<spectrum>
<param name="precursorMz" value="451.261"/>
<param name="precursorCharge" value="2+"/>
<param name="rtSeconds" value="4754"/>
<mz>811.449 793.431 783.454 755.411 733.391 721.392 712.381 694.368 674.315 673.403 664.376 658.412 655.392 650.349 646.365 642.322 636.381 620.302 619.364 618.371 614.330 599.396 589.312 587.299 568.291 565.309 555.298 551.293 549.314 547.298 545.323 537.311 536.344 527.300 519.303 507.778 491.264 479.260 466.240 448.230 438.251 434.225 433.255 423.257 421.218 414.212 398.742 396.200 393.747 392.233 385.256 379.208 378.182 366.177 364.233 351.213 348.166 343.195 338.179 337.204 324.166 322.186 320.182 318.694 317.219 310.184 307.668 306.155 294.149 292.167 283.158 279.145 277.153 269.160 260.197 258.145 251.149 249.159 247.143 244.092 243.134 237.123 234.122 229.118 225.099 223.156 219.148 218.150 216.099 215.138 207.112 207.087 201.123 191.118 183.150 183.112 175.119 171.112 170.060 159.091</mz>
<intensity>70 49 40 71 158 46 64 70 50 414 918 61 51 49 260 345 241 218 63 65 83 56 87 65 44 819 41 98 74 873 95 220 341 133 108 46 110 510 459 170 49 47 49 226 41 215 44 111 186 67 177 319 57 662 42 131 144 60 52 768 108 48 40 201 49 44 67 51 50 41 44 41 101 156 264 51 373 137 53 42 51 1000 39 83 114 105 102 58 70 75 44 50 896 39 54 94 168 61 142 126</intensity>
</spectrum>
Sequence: DLHLYLK (prob. 0.99)
Modifications: none | Monoisotopic mass: 900.5069 Da | Bonds covered: 6 of 6 | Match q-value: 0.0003 | Protein: Ribosome hibernation promoting factor (hpf, O67537) | Cleavage: one end was not made by the enzyme
Explained peaks: 260.197: y2, 423.257: y3, 536.344: y4, 673.403: y5, 337.204: y5 2+, 393.747: y6 2+, 229.118: b2, 366.177: b3, 479.260: b4, 642.322: b5, 755.411: b6, 348.166: b3-H2O, 201.123: a2, 338.179: a3, 614.330: a5, 364.233: int. LHL, 414.212: int. HLY, 527.300: int. LHLY

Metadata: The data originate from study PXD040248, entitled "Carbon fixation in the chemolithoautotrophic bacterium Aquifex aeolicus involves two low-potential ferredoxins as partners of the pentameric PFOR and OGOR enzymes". Sample source (organism): Aquifex aeolicus. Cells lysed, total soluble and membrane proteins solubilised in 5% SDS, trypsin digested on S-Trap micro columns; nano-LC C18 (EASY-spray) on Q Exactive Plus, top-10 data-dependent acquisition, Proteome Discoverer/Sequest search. The peptides come from proteins digested with trypsin. Fragmented by HCD.